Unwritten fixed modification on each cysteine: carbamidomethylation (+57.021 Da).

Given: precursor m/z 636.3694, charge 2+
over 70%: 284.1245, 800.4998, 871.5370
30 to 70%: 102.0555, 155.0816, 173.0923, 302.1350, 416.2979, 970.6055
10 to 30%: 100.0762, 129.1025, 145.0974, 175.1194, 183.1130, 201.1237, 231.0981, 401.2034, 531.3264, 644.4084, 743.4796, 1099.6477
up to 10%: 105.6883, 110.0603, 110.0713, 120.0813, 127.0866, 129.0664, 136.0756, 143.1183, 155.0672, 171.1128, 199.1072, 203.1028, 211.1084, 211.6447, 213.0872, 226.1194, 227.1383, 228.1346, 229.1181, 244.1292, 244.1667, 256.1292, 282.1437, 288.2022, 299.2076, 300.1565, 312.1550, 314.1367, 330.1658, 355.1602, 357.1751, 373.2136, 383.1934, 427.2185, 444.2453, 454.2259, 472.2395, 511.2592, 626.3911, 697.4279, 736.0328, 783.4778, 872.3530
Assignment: ATEVAGVIDKIR [0.99]
Modified residues: none
Molecular formula: C55H98N16O18
Mass error: -0.2 ppm
Explained intensity: 87%
Cleavages seen: 10 of 11
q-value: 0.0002
From protein: H-NS histone family protein (H16_B2256, Q0JYY6)
Location: 23-34
Protein's organism: Cupriavidus necator
Neutral mass: 1270.724 Da
Order not fixed by the main ion series: A1-T2
Peak annotations:
  102.0555 imm E
  129.0664 internal-AG
  143.1183 internal-VA-28
  145.0974 a2
  155.0816 b2-18
  171.1128 internal-VA
  173.0923 b2
  175.1194 y1
  201.1237 internal-EV-28
  203.1028 internal-TE-28
  211.1084 internal-EV-18
  213.0872 internal-TE-18
  228.1346 internal-VAG
  229.1181 internal-EV
  231.0981 internal-TE
  244.1292 internal-DK
  282.1437 internal-EVA-18
  284.1245 b3-18
  288.2022 y2
  300.1565 internal-EVA
  302.1350 b3
  312.1550 internal-TEV-18
  330.1658 internal-TEV
  357.1751 internal-EVAG
  383.1934 b4-18
  401.2034 b4
  416.2979 y3
  444.2453 a5
  454.2259 b5-18
  472.2395 b5
  531.3264 y4
  644.4084 y5
  743.4796 y6
  783.4778 y7-17
  800.4998 y7
  871.5370 y8
  970.6055 y9
  1099.6477 y10

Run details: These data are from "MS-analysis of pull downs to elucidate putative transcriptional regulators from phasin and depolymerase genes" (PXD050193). Taxon: Cupriavidus necator H16. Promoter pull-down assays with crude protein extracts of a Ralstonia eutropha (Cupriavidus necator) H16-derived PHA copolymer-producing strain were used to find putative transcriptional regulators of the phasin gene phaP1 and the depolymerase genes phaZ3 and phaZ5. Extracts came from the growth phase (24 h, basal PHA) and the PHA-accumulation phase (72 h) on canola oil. Digested with trypsin. The instrument in this experiment was Q Exactive HF. Charge deconvolution was applied to those fragments whose charge was readable.